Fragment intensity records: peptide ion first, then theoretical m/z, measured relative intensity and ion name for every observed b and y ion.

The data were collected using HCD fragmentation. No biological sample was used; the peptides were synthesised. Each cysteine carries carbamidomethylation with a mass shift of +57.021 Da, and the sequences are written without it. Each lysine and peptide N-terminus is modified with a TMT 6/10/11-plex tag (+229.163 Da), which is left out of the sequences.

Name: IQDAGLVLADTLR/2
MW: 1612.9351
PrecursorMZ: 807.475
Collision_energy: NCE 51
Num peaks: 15
175.12 100 y1
288.20 14 y2
343.25 39 b1
389.25 51 y3
471.31 17 b2
504.28 4 y4
575.31 3 y5
586.34 62 b3
657.38 22 b4
688.40 2 y6
714.40 74 b5
787.47 1 y7
827.48 29 b6
926.55 6 b7
1028.61 4 y10

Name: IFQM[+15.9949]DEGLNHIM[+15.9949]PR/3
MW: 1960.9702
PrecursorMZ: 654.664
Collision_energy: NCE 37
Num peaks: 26
175.12 25 y1
272.17 52 y2
335.18 29 y5^2
343.25 70 b1
392.20 12 y6^2
419.21 36 y3
448.74 2 y7^2
477.25 10 y8^2
490.32 85 b2
532.29 48 y4
541.77 7 y9^2
599.29 3 y10^2
618.38 100 b3
669.35 27 y5
715.85 5 b10^2
765.42 14 b4
783.39 28 y6
880.44 26 b5
896.48 4 y7
953.50 12 y8
1009.49 10 b6
1066.51 24 b7
1082.54 4 y9
1179.59 5 b8
1197.57 3 y10
1293.63 10 b9

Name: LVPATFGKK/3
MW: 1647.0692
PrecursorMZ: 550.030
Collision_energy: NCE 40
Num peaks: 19
343.25 93 b1
376.28 18 y1
395.78 6 y3^2
442.32 60 b2
469.32 9 y4^2
519.84 11 y5^2
603.88 100 y7^2
610.41 6 b4
636.91 1 b8^2
653.42 18 y8^2
711.46 5 b5
733.53 2 y2
790.56 10 y3
858.53 1 b6
915.55 2 b7
937.62 7 y4
1038.67 5 y5
1109.71 5 y6
1206.76 17 y7

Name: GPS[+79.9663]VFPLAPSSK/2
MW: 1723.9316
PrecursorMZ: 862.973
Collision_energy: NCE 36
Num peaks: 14
287.19 40 b1
376.28 48 y1
384.24 8 b2
463.31 17 y2
464.79 1 y7^2
550.34 8 y3
551.24 1 b3
647.39 100 y4
718.43 31 y5
797.38 3 b5
831.51 6 y6
928.57 41 y7
1075.63 7 y8
1174.70 1 y9

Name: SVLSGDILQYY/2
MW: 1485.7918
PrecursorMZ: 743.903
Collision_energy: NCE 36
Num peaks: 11
182.08 6 y1
317.20 3 b1
345.14 6 y2
416.27 8 b2
529.35 12 b3
616.39 5 b4
673.41 3 b5
788.44 100 b6
901.52 46 b7
1014.60 18 b8
1142.66 6 b9